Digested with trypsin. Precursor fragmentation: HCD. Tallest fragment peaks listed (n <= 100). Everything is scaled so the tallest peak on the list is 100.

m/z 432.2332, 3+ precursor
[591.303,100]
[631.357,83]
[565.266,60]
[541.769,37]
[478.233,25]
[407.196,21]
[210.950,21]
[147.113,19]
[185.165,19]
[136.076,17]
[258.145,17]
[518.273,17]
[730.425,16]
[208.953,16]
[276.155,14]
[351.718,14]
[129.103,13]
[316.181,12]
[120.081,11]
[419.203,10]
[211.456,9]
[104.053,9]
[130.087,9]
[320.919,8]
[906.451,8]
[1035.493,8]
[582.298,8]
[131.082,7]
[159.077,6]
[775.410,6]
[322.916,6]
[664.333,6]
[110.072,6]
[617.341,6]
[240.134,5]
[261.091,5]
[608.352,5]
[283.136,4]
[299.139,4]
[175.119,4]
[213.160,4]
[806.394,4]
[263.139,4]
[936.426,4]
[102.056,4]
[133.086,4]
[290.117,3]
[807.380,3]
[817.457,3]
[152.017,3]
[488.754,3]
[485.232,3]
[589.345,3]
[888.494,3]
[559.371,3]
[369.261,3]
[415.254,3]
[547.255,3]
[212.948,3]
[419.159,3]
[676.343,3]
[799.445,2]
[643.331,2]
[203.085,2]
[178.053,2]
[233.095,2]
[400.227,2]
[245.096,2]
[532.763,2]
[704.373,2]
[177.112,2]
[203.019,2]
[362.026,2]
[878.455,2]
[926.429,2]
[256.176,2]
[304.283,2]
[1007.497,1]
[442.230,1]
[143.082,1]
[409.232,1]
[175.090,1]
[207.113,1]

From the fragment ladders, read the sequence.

The 3+ precursor at m/z 432.2332 corresponds to a neutral mass of 1293.678 Da.

Here is the y series, read from the C-terminus and starting from water plus a proton (19.018):
y1 147.113: +128.095 = K
y2 276.155: +129.042 = E
y3 407.196: +131.041 = M
y4 478.233: +71.037 = A
y5 565.266: +87.033 = S
y6 664.333: +99.067 = V
y8 926.429: +262.096 = possibly D + F, or M + M
From the end of the y ladder to the whole peptide (MH+): 368.26 = residues left unassigned

b ladder from the N-terminus, baseline proton = 1.007:
b2 213.160: +212.153 = possibly L/I + V
b3 369.261: +156.101 = R
b5 631.357: +262.096 = possibly D + F, or M + M
b6 730.425: +99.068 = V
b7 817.457: +87.032 = S
b8 888.494: +71.037 = A
From: last b ion; to: whole peptide (MH+ - H2O); difference: 388.18 = residues left unassigned

These singly charged ions give only part of the sequence: <gap 212.153>R<gap 262.096>VSAMEK.

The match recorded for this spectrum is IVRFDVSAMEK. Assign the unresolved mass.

212.153 = IV (calculated 212.152)
262.096 = FD (calculated 262.095)
The peptide's calculated mass is 1293.675 Da.

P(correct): 0.99
Ions assigned: [(147.113, "y(1) +K"), (276.155, "y(2) +E"), (407.196, "y(3) +M"), (478.233, "y(4) +A"), (565.266, "y(5) +S"), (283.136, "y(5)++"), (664.333, "y(6) +V"), (926.429, "y(8) +FD"), (541.769, "y(9)++ +R"), (591.303, "y(10)++ +V"), (213.160, "b(2) +IV"), (369.261, "b(3) +R"), (631.357, "b(5) +FD"), (316.181, "b(5)++"), (730.425, "b(6) +V"), (817.457, "b(7) +S"), (409.232, "b(7)++"), (888.494, "b(8) +A"), (129.103, "y(1)-H2O"), (130.087, "y(1)-NH3"), (258.145, "y(2)-H2O"), (547.255, "y(5)-H2O"), (532.763, "y(9)-H2O++"), (582.298, "y(10)-H2O++"), (799.445, "b(7)-H2O"), (400.227, "b(7)-H2O++"), (185.165, "a(2)"), (131.082, "int. SA-CO"), (159.077, "int. SA"), (175.090, "int. AM-CO"), (203.085, "int. AM"), (233.095, "int. ME-CO"), (256.176, "int. VR"), (261.091, "int. ME"), (290.117, "int. SAM"), (419.159, "int. SAME"), (419.203, "int. RFD"), (518.273, "int. VRFD"), (102.056, "imm(E)"), (104.053, "imm(M)"), (120.081, "imm(F)")]